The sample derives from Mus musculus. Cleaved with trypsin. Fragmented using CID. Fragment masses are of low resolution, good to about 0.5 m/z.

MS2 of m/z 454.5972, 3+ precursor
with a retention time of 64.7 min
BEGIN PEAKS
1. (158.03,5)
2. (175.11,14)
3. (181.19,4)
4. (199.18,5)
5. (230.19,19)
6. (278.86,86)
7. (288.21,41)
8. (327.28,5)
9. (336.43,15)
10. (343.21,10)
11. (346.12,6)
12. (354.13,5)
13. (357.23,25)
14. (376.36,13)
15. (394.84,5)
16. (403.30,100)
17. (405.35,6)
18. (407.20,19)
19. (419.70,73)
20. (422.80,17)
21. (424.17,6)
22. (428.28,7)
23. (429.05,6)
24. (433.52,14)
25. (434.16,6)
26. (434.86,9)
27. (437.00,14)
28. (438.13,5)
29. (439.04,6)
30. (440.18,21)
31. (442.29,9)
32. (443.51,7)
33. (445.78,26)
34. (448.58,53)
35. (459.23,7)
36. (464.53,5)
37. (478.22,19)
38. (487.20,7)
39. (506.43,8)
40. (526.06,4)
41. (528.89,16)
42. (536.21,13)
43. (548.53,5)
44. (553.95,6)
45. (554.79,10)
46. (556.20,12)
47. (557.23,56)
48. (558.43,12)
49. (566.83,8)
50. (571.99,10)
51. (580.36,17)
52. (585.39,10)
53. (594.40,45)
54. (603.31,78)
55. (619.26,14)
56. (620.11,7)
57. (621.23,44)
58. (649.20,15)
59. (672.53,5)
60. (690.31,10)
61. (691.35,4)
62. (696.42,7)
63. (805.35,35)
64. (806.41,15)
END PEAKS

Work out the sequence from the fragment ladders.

With m/z 454.5972 and charge 3+, the precursor has a neutral mass of 1360.770 Da.

For the y series, read from the C-terminus and start from water plus a proton (19.018):
y1 175.11: +156.09 = R
y3 407.20: +232.09 = possibly M + T
y4 536.21: +129.01 = E
y5 649.20: +112.99 = L/I
y6 805.35: +156.15 = R
Going from the last y ion to the whole peptide (MH+): 556.43 = a stretch that the mass alone does not identify

Start at 1.007 (a proton) and follow the b series from the N-terminus:
b1 343.21: +342.20 = L/I with the terminal +229.16
b2 442.29: +99.08 = V
b3 557.23: +114.94 = D

These singly charged ions give only part of the sequence: [TMT6plex]-LVDRLE(232.09 Da)R. L stands for leucine or isoleucine, which have the same mass.

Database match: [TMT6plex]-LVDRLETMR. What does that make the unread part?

232.09 = TM (calculated 232.088)
The peptide's calculated mass is 1360.770 Da.

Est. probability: 99%
Labelled peaks: 158.03 -> y1-NH3 | 175.11 -> y1 | 288.21 -> y2-H2O | 343.21 -> b1 | 357.23 -> b4++ | 403.30 -> y6++ | 407.20 -> y3 | 424.17 -> b2-H2O | 442.29 -> b2 | 448.58 -> precursor-H2O+++ | 478.22 -> b6++ | 528.89 -> b7++ | 536.21 -> y4 | 557.23 -> b3 | 585.39 -> b8-H2O++ | 594.40 -> b8++ | 649.20 -> y5 | 805.35 -> y6 | 806.41 -> y6 M+1